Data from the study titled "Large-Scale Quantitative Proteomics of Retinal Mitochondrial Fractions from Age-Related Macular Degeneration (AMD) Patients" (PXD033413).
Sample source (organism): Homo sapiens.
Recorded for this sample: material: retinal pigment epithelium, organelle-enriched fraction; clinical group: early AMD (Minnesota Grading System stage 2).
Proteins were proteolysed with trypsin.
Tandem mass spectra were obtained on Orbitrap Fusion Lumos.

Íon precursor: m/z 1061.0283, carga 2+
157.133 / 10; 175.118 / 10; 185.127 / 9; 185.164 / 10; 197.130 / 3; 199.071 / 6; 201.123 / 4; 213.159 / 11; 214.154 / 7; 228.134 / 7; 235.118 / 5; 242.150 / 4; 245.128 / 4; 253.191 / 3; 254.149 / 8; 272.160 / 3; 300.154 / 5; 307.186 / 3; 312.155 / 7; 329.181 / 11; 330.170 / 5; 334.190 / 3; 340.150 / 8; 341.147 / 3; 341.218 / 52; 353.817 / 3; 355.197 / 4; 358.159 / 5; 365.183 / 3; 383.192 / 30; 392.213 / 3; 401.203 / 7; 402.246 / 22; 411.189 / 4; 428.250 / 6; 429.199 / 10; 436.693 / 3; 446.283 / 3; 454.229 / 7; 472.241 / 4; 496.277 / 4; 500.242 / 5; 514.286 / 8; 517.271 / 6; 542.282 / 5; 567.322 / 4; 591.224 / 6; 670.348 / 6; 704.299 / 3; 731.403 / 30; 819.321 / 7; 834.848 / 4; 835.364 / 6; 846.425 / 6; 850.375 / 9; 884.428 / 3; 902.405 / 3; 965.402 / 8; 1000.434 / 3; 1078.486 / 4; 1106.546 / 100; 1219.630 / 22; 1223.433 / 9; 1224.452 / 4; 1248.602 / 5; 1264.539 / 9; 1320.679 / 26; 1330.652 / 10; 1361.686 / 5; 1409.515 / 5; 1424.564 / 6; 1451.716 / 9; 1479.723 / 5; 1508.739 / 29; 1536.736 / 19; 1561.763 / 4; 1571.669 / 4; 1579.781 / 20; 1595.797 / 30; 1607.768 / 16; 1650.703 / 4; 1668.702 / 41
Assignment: no confident match
Observed mass: 2120.042 Da